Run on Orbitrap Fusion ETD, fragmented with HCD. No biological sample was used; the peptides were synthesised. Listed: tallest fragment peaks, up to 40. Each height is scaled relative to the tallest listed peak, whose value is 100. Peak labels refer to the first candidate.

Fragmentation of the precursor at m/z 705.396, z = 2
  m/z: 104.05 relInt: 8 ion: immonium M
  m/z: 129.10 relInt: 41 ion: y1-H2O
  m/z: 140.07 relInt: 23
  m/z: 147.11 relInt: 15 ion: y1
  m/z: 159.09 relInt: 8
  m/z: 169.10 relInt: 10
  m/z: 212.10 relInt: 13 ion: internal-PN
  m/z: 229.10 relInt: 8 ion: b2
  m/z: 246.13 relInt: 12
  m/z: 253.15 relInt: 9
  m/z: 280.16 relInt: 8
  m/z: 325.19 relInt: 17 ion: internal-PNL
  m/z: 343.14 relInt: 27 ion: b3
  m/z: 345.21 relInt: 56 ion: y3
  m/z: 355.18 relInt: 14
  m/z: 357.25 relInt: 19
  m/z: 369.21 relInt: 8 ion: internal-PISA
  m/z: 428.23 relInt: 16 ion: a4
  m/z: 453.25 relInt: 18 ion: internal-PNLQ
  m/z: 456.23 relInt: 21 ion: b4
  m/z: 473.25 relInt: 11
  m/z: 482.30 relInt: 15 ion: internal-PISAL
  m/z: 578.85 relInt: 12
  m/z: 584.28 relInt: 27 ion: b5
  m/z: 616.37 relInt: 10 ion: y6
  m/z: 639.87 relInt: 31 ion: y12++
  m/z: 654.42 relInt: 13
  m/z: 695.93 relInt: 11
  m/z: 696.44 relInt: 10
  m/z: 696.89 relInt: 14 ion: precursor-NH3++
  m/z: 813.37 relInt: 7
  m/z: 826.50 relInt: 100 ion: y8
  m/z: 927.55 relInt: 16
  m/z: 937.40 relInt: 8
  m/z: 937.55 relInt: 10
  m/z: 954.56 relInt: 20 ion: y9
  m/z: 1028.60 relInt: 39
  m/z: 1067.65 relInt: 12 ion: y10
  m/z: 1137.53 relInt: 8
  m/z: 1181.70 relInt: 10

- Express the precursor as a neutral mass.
  In daltons, 1408.777, from (m/z − 1.00728) × 2.

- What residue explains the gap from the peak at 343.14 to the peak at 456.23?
  Gap 113.09: leucine or isoleucine (L/I), residue mass 113.08.

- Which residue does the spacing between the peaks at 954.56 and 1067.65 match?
  The gap amounts to 113.09; the matching residue is leucine or isoleucine (L/I) at residue mass 113.08.

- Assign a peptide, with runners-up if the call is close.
  MPNLQPISALPTK
How sure: 99%